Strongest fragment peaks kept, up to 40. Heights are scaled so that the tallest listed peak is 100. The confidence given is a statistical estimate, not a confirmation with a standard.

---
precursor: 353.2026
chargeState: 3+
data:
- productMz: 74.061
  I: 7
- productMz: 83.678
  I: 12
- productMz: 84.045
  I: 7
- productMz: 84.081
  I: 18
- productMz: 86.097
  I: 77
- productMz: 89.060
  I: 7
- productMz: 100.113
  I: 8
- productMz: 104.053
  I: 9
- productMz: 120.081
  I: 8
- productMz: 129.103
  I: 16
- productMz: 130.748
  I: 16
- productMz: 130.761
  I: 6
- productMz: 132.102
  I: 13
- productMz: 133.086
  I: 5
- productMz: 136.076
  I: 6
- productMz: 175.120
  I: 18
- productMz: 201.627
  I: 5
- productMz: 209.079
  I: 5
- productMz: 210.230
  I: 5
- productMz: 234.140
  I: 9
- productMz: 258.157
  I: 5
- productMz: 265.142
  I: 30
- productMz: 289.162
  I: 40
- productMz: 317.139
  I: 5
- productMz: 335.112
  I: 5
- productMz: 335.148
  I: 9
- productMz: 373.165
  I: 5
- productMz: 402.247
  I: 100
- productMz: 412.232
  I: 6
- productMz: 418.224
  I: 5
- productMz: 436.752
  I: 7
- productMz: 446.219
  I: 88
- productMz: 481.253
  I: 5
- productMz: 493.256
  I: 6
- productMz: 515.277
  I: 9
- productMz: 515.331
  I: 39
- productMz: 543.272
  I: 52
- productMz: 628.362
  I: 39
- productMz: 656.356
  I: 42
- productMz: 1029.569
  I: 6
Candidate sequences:
1. TRMGPLINR: 99%
Formula: C44H80N16O12S; Calculated mass: 1056.5862 Da; Precursor error: -0.2 ppm; Explained intensity: 70%; Cleavages seen: 6 of 8; Protein match: 4-trimethylaminobutyraldehyde dehydrogenase (ALDH9A1, P49189); Location: 325-333; Taxon: Homo sapiens; Order not fixed by the main ion series: T1-R2, M3-G4
Marked peaks: 175.120 y(1) +R, 289.162 y(2) +N, 402.247 y(3) +I, 201.627 y(3)++, 515.331 y(4) +L, 258.157 b(2) +TR, 446.219 b(4) +MG, 543.272 b(5) +P, 656.356 b(6) +L, 74.061 a(1), 418.224 a(4), 515.277 a(5), 628.362 a(6), 86.097 L/I immonium, 104.053 M immonium

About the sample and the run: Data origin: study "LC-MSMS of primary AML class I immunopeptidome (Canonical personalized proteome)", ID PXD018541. organism=Homo sapiens. The study sought tumor-specific antigens for an anti-leukemia vaccine by deep profiling of MHC class I-presented peptides from primary acute myeloid leukemia samples of 19 patients. Immunopeptidomes were searched against personalized canonical proteomes derived from each patient's RNA sequencing. One patient sample was expanded as a xenograft tumor in immunodeficient mice. Recorded for this sample: material: xenograft tumor from NSG mouse; clinical group: acute myeloid leukemia; extract: MHC class I peptides. The spectra come from peptides that were not subjected to protease digestion. Instrument = Q Exactive HF.